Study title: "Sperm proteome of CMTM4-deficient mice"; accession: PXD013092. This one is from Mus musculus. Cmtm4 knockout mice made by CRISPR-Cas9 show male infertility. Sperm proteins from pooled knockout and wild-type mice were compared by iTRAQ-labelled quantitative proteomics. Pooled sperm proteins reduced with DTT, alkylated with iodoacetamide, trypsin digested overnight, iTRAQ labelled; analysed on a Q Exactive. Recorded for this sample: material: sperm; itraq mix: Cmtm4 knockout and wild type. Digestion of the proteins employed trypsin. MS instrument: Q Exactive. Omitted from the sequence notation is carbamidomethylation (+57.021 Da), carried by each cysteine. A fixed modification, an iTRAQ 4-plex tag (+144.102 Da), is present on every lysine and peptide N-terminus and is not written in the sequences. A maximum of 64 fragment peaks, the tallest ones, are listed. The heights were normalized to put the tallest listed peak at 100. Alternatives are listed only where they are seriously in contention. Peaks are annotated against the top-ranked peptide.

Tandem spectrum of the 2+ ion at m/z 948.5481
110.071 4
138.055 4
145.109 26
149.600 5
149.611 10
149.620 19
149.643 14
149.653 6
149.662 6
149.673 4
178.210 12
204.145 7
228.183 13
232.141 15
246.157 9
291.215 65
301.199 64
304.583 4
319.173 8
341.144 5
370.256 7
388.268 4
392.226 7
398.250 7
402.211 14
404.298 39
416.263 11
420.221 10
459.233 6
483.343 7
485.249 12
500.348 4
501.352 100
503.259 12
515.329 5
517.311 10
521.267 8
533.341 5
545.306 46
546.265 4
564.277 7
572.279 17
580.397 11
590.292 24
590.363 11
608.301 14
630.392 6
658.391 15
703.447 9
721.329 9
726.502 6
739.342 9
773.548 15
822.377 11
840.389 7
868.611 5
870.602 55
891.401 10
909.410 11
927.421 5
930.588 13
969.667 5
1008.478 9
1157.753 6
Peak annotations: 291.22 y1 +K, 404.30 y2 +L, 501.35 y3 +P, 773.55 y4 +K, 870.60 y5 +P, 969.67 y6 +V, 1157.75 y8 +TS, 232.14 b1 +S, 319.17 b2 +S, 420.22 b3 +T, 521.27 b4 +T, 608.30 b5 +S, 739.34 b6 +M, 840.39 b7 +T, 927.42 b8 +S, 483.34 y3-H2O, 402.21 b3-H2O, 503.26 b4-H2O, 590.29 b5-H2O, 721.33 b6-H2O, 822.38 b7-H2O, 909.41 b8-H2O, 1008.48 b9-H2O, 204.15 a1, 392.23 a3, 370.26 PK internal, 580.40 PKPL internal, 145.11 intact tag
Peptide: SSTTSMTSVPKPLK (confidence 99%)
PTMs: only the fixed ones | Backbone bonds with an ion: 13 of 13 | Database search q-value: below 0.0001 | Protein match: 26S proteasome non-ATPase regulatory subunit 2 (Psmd2, Q8VDM4) | Position in protein: 84-97 | Organism: Mus musculus | Observed mass: 1895.082 Da | Order taken from the database: none